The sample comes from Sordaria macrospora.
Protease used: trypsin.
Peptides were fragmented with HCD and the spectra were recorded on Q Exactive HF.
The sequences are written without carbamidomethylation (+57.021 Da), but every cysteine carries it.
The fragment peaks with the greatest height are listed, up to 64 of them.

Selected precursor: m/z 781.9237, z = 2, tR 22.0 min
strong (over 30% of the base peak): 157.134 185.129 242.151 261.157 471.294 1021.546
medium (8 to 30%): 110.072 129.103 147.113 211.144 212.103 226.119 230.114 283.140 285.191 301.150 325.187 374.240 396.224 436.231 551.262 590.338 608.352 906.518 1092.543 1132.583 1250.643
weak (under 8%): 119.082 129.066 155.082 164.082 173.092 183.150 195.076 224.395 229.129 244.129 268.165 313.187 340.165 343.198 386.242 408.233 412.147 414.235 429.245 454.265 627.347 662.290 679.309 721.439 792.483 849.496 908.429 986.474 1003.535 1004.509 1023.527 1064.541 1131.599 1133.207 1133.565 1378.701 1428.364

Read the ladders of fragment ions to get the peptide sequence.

Precursor: m/z 781.9237; charge: 2+; neutral mass: 1561.833 Da.

Series: y; read from: C-terminus; start: water plus a proton (19.018):
y1 147.113: +128.095 = K
y2 261.157: +114.044 = N
y3 374.240: +113.083 = L/I
y4 471.294: +97.054 = P
y5 608.352: +137.058 = H
y6 721.439: +113.087 = L/I
y7 792.483: +71.044 = A
y8 849.496: +57.013 = G
y9 906.518: +57.022 = G
y10 1021.546: +115.028 = a mass that would fit D
y12 1250.643: +229.097 = possibly Q + T (order not shown)
y? 1378.701: +128.058 = possibly Q, or A + G (order not shown)
Final y -> MH+: 184.14 = possibly A + L/I (order not shown)

Here is the b series, read from the N-terminus and starting from a proton (1.007):
b2 185.129: +184.122 = possibly A + L/I (order not shown)
b3 242.151: +57.022 = G
b4 313.187: +71.036 = A
b5 414.235: +101.048 = T
b? 1092.543: +678.308 = a gap of unknown composition

Given the precursor mass, the b ion at 414.235 and the y ion at 1021.546 break bonds that are 128.07 apart: Q

Reading, N- to C-terminus: [184.122 Da]GATQ[115.028 Da]GGALHPLNK (unresolved stretches are given as masses). Mass does not tell L from I, so L stands for either.

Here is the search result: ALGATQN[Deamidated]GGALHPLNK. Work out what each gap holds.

AL accounts for the 184.122 gap (calc. 184.121).
N[Deamidated] accounts for the 115.028 gap (calc. 115.027).
Total: 1561.821 Da calculated, 1561.833 Da from the precursor.

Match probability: 99%
Explained peaks: 147.11 y1 | 261.16 y2 | 374.24 y3 | 471.29 y4 | 608.35 y5 | 721.44 y6 | 792.48 y7 | 849.50 y8 | 906.52 y9 | 1021.55 y10 | 1250.64 y12 | 1378.70 y14 | 185.13 b2 | 242.15 b3 | 313.19 b4 | 414.24 b5 | 1092.54 b12 | 129.10 y1-H2O | 244.13 y2-NH3 | 454.27 y4-NH3 | 1004.51 y10-NH3 | 1132.58 y11-NH3 | 396.22 b5-H2O | 157.13 a2 | 285.19 a4 | 386.24 a5 | 129.07 int GA | 155.08 int AT-H2O | 173.09 int AT | 183.15 int PL-CO | 211.14 int PL | 212.10 int TQ-H2O | 230.11 int TQ | 283.14 int ATQ-H2O | 301.15 int ATQ | 325.19 int PLN | 343.20 int LGAT | 110.07 imm(H)